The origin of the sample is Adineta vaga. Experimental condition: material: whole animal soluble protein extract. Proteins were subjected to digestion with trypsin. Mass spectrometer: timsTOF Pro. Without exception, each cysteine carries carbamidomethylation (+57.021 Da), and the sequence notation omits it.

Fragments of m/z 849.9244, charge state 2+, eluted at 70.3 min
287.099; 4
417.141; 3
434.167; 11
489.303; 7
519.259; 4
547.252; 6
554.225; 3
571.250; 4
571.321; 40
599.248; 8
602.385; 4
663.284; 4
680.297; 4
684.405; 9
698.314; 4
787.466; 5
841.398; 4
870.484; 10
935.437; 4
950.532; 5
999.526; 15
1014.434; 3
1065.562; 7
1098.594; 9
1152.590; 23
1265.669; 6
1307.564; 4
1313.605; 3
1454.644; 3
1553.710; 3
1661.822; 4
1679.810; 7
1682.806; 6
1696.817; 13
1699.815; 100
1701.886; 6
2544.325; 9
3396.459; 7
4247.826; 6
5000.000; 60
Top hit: NGDFISDYNAITQIK - 99%
Modified residues: none | Precursor error: +4.8 ppm | Intensity explained: 20% | Backbone bonds with an ion: 8 of 14 | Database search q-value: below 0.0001
Peak annotations: {"b3": 287.099, "b4-NH3": 417.141, "b4": 434.167, "y4": 489.303, "a5": 519.259, "b5": 547.252, "y5": 602.385, "y7": 787.466, "precursor-NH3^2+": 841.398, "y8": 950.532, "y9": 1065.562, "y10": 1152.590, "y11": 1265.669}